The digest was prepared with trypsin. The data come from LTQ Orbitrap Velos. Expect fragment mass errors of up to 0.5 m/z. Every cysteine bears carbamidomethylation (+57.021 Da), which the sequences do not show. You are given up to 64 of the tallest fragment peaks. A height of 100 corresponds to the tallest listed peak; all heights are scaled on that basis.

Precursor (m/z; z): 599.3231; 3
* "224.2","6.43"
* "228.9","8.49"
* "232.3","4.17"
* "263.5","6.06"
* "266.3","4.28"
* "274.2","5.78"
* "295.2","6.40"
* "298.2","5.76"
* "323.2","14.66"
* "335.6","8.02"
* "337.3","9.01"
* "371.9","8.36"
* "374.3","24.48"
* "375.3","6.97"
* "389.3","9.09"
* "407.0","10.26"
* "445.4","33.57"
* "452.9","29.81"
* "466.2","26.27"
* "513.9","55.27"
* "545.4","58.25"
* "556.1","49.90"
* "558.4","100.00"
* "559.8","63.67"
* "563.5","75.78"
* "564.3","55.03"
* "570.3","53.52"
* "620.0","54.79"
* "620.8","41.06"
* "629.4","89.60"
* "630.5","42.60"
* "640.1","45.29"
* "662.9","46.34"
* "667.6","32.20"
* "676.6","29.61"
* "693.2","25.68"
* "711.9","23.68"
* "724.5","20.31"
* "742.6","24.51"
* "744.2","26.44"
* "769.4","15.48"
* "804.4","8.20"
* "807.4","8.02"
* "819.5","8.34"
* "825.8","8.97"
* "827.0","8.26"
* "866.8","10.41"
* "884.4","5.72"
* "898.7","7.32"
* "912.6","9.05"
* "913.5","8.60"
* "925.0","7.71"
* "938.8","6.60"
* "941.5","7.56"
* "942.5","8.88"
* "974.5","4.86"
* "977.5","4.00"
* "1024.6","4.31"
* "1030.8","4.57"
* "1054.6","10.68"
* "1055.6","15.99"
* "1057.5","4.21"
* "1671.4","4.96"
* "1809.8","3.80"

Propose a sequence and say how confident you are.
VHVCEVCGLIAIANLK
Estimated confidence: very high, 99%

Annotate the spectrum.
374.3 = y3 +NLK | 445.4 = y4 +A | 558.4 = y5 +I | 629.4 = y6 +A | 742.6 = y7 +I | 371.9 = y7++ | 912.6 = y9 +GL | 884.4 = b7 | 941.5 = b8 +G | 1054.6 = b9 +L | 620.0 = b11++ +IA | 676.6 = b12++ +I | 711.9 = b13++ +A | 825.8 = b15++ +NL | 1055.6 = y10-NH3 | 667.6 = b12-H2O++ | 724.5 = y7-H2O or b6 | 375.3 = y3 isotope | 630.5 = y6 isotope

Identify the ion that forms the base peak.
m/z 558.4 corresponds to y5, i.e. the last 5 residues (IANLK), charge 1+.

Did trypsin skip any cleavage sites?
No.